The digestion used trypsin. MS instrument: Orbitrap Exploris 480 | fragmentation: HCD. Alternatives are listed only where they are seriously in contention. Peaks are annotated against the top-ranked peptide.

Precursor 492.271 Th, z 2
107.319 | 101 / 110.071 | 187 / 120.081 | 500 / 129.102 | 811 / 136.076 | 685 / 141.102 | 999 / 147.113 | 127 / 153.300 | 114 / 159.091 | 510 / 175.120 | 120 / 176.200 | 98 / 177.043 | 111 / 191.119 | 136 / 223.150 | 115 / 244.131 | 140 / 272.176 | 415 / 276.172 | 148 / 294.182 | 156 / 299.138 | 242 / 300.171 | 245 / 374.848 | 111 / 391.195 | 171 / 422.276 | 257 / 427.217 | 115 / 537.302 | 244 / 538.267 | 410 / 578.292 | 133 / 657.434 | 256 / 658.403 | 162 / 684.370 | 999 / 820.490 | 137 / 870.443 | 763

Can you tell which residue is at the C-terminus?
Lysine, i.e. K.

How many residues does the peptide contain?
7 residues.

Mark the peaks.
y(1) 147.113, y(2) 294.182, y(3) 422.276, y(4) 537.302, y(5) 684.370, y(6) 870.443, b(2) 300.171, y(1)-H2O 129.102, y(2)-H2O 276.172, y(6)-NH3^2 427.217, a(2) 272.176, int(DK) 244.131, int(FDK) 391.195, int(FDKF) 538.267, imm(F) 120.081, imm(W) 159.091

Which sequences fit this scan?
{"IWFDKFK": "confident, 99%"}

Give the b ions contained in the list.
b2.

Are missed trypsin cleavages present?
The sequence shows 1: after K5.

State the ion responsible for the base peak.
The peak at m/z 684.370 belongs to y(5), i.e. the last 5 residues (FDKFK), charge 1+.

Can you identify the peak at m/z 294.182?
m/z 294.182 is labelled y(2), which refers to the last 2 residues (FK), charge 1+.